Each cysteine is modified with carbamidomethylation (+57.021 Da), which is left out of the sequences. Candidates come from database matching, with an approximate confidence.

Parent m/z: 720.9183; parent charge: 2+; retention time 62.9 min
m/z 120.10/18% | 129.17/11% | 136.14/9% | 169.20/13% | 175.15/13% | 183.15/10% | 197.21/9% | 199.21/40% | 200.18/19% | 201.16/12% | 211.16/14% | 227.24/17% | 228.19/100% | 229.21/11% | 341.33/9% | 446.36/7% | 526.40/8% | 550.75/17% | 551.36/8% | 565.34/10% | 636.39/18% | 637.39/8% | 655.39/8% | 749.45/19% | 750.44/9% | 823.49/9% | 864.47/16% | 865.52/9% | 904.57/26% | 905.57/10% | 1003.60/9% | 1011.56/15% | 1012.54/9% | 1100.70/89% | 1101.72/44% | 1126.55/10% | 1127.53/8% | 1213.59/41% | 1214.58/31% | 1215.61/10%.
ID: INIPVTEVESVLK [fairly confident]
Chemical formula: C65H113N15O21 | Precursor mass error: -1.0 ppm | Explained intensity: 58% | Backbone bonds with an ion: 5 of 12 | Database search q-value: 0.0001 | From protein: Uncharacterized protein (A0A913XRN7) | Residues: 534-546 | Organism: Exaiptasia diaphana | Observed mass: 1439.822 Da | Stretches of unproven order: I1-N2, T6-E9, S10-K13
Explained peaks: 446.36 y4; 904.57 y8; 1003.60 y9; 1100.70 y10; 550.75 y10++; 1213.59 y11; 228.19 b2; 129.17 y1-H2O; 655.39 y12-H2O++; 211.16 b2-NH3; 749.45 b7-H2O; 341.33 b3 or y3-H2O; 905.57 y8 M+1; 1101.72 y10 M+1; 1214.58 y11 M+1

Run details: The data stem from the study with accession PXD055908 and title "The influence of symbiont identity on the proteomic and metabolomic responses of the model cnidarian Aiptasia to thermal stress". Source organism: Exaiptasia diaphana. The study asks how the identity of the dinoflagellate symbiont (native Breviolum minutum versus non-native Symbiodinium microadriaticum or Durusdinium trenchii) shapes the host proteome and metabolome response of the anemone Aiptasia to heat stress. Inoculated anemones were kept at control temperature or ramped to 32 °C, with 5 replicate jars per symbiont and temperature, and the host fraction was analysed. Recorded for this sample: material: host tissue fraction (symbionts removed). Protease for the digest: trypsin. The measurements used Orbitrap Fusion Lumos as the mass spectrometer and HCD for fragmentation. MS2 resolution: low (0.5 m/z tolerance).